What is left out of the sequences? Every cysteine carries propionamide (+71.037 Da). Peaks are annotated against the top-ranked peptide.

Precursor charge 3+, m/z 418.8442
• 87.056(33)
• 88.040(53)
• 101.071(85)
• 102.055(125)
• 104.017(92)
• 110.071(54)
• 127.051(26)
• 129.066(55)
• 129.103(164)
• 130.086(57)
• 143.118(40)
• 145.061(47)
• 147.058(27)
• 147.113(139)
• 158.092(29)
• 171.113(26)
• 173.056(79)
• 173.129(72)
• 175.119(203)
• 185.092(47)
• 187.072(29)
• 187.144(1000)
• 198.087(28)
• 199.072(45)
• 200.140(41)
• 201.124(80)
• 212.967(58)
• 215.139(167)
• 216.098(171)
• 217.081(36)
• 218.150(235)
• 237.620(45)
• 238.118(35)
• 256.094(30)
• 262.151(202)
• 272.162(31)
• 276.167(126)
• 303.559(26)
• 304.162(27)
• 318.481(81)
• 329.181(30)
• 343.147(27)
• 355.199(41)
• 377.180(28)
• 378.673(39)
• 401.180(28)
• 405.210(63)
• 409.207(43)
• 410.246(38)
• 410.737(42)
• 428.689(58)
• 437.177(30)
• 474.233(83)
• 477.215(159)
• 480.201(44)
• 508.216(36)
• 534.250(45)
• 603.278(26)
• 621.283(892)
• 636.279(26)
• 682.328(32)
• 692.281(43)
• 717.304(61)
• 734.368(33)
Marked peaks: 175.119: y1 +R, 262.151: y2 +S, 377.180: y3 +N[Deamidated], 474.233: y4 +P, 237.620: y4^2, 682.328: y6 +AH, 428.689: y7^2 +C, 477.215: y8^2 +P, 318.481: y8^3, 173.056: b2 +DG, 158.092: y1-NH3, 88.040: a1, 145.061: a2, 102.055: immonium E, 110.071: immonium H
Suggested sequence: DGEPCAHPN[Deamidated]SR
How sure: 99%
Modifications: deamidation on N9; Formula: C49H75N17O20S; Calculated mass: 1253.5095 Da; Share of listed intensity explained: 22%; From protein: Phosphoenolpyruvate carboxykinase, cytosolic [GTP] (PCK1, Q8HYZ4); Location: 395-405; Order not fixed by the main ion series: D1-G2, A6-H7

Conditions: Sample from Bos taurus. Conditions of this sample: strain: German Holstein; material: kidney cortex and medulla; medium: total mixed ration, 15% crude protein. Enzyme: trypsin. Run on Q Exactive HF.